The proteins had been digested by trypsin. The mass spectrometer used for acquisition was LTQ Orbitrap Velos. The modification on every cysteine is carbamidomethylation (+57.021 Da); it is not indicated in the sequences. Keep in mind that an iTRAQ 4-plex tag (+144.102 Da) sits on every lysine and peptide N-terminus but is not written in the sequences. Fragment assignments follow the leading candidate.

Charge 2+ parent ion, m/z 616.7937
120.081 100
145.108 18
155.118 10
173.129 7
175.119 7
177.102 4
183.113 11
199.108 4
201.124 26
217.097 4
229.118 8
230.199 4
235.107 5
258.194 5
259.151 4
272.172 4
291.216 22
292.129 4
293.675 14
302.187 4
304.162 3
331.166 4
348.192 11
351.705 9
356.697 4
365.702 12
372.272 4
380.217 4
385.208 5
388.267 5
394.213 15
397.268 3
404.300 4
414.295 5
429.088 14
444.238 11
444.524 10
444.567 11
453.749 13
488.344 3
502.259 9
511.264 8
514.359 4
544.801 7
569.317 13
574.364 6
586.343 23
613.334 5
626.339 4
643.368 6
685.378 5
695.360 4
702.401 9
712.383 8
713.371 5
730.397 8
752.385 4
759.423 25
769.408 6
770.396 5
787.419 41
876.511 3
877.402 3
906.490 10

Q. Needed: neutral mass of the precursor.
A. That works out to 1231.573 Da: (m/z − 1.00728) × 2.

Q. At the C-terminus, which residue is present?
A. Leucine or isoleucine [L/I].

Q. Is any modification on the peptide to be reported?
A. Yes. To report: phosphorylation on S9.

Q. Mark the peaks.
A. 120.081 immonium F, 145.108 cleaved tag, 201.124 y_2-H3PO4, 230.199 a_1, 258.194 b_1, 292.129 SGF internal, 348.192 y_3-H3PO4, 356.697 b_6-H2O 2+, 365.702 b_6 2+, 385.208 b_7-H2O 2+, 394.213 b_7 2+, 397.268 b_2-NH3, 414.295 b_2, 502.259 b_9-H3PO4 2+, 569.317 b_4-NH3, 586.343 b_4, 626.339 b_5-NH3, 643.368 b_5, 702.401 a_6, 712.383 b_6-H2O, 713.371 b_6-NH3, 730.397 b_6, 759.423 a_7, 769.408 b_7-H2O, 770.396 b_7-NH3, 787.419 b_7

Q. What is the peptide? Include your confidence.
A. IRGDGSGFS(ph)L (99%)